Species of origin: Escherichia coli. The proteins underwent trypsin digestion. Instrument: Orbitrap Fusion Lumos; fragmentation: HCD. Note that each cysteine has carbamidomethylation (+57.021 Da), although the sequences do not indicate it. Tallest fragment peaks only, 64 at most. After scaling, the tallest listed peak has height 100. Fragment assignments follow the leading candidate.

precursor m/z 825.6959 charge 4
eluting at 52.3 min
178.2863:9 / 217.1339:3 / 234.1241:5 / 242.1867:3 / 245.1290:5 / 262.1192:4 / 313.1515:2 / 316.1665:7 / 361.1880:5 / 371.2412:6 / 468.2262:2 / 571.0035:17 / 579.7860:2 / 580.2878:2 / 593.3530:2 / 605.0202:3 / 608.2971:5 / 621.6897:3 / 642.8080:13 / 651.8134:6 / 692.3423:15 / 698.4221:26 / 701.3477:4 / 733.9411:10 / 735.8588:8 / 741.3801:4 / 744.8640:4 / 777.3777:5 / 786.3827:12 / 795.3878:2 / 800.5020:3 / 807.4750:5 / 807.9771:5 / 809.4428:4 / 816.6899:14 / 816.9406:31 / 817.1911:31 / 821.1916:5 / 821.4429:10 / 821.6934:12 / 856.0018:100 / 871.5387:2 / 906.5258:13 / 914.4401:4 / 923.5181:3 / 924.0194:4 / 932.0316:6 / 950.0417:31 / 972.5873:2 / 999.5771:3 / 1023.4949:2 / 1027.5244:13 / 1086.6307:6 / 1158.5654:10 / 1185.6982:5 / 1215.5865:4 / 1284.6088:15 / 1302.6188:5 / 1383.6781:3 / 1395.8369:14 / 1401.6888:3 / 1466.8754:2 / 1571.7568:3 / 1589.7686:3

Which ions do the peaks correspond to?
y3 = 371.2412 | y7 = 800.5020 | y8 = 871.5387 | y9 = 972.5873 | y10 = 1086.6307 | y11 = 1185.6982 | y11 2+ = 593.3530 | y13 = 1395.8369 | y13 2+ = 698.4221 | y14 = 1466.8754 | y14 2+ = 733.9411 | y15 2+ = 807.4750 | y16 2+ = 856.0018 | y16 3+ = 571.0035 | y17 2+ = 906.5258 | y18 2+ = 950.0417 | y19 2+ = 999.5771 | b2 = 262.1192 | b3 = 361.1880 | b8 = 914.4401 | b9 = 1027.5244 | b10 = 1158.5654 | b10 2+ = 579.7860 | b11 = 1215.5865 | b11 2+ = 608.2971 | b12 = 1302.6188 | b12 2+ = 651.8134 | b13 = 1401.6888 | b13 2+ = 701.3477 | b14 2+ = 744.8640 | b15 = 1589.7686 | b15 2+ = 795.3878 | b12-H2O = 1284.6088 | b12-H2O 2+ = 642.8080 | b13-H2O = 1383.6781 | b13-H2O 2+ = 692.3423 | b14-H2O 2+ = 735.8588 | b15-H2O = 1571.7568 | b15-H2O 2+ = 786.3827 | a2 = 234.1241 | precursor-H2O 4+ = 821.1916 | precursor-NH3 4+ = 821.4429 | int PF-CO = 217.1339 | int LK = 242.1867 | int PF = 245.1290 | int PFA = 316.1665 | b10 2+ iso1 = 580.2878 | y15 2+ iso1 = 807.9771 | precursor-NH3 4+ iso1 = 821.6934

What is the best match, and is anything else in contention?
NFVLSHTDLMGSVSTPFAPIVNTATSLKPVR (99%)